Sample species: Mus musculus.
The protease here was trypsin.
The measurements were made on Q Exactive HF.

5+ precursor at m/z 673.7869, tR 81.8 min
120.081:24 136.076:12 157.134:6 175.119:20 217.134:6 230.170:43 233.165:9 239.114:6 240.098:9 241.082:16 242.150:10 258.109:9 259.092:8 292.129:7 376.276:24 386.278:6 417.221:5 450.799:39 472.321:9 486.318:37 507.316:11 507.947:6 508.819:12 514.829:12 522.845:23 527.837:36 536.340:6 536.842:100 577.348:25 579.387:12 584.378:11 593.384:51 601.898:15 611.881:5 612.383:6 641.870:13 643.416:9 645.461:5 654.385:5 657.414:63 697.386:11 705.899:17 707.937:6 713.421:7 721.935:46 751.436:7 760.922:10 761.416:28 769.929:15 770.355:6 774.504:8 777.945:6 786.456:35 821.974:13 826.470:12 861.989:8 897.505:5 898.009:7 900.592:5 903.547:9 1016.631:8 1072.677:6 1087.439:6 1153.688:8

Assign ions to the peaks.
175.119: y1 +R, 645.461: y3 +LK[+229.1629], 774.504: y4 +E, 903.547: y5 +E, 1016.631: y6 +L, 508.819: y6²⁺, 1153.688: y7 +H, 577.348: y7²⁺, 641.870: y8²⁺ +E, 705.899: y9²⁺ +Q, 769.929: y10²⁺ +Q, 826.470: y11²⁺ +I, 861.989: y12²⁺ +A, 897.505: y13²⁺ +A, 386.278: b3²⁺ +[+229.1629]-AK[+229.1629]L, 900.592: b4 +E, 450.799: b4²⁺, 486.318: b5²⁺ +A, 1072.677: b6 +T, 536.842: b6²⁺, 593.384: b7²⁺ +L, 657.414: b8²⁺ +Q, 721.935: b9²⁺ +E, 786.456: b10²⁺ +E, 821.974: b11²⁺ +A, 697.386: y9-NH3²⁺, 760.922: y10-H2O²⁺, 761.416: y10-NH3²⁺, 527.837: b6-H2O²⁺, 584.378: b7-H2O²⁺, 713.421: b9-NH3²⁺, 777.945: b10-NH3²⁺, 240.098: QE-H2O internal, 241.082: EE-H2O internal, 242.150: LQ internal, 258.109: QE internal, 259.092: EE internal, 230.170: whole tag, 898.009: y13²⁺ M+1

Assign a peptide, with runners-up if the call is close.
[+229.1629]-AK[+229.1629]LEATLQEEAAIQQEHLEELK[+229.1629]R [secure]

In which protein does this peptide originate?
Mitochondrial proton/calcium exchanger protein (Letm1, Q9Z2I0), residues 463 to 485.

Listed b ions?
b3, b4, b5, b6, b7, b8, b9, b10 and b11.